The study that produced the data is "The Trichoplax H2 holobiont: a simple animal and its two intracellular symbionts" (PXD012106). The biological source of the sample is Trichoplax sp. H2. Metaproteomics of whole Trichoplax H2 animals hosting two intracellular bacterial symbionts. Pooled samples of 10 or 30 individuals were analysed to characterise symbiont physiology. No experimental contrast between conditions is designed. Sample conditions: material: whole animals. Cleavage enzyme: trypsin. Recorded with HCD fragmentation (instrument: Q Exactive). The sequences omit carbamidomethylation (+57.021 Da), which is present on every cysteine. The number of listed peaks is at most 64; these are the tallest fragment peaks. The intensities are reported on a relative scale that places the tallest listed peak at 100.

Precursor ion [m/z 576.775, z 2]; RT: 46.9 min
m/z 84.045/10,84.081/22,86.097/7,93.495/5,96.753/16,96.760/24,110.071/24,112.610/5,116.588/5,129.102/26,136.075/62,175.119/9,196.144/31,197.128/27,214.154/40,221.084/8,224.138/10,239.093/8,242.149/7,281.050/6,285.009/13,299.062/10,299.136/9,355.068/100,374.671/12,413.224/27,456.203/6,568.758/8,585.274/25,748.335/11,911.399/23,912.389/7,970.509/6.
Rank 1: QIYYGDHTR
Reliability: very high
PTMs: none; Chemical formula: C51H73N15O16; Calculated monoisotopic mass: 1151.5360 Da; Matched intensity: 45%; Bonds covered: 5 of 8; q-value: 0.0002; Measured neutral mass: 1151.535 Da
Annotated peaks: y1 175.12; y3 413.22; y5 585.27; y6 748.34; y6^2+ 374.67; y7 911.40; y7^2+ 456.20; b2 242.15; b2-18 224.14; a2 214.15; imm Q-17 84.05; imm L/I 86.10; imm H 110.07; imm Y 136.08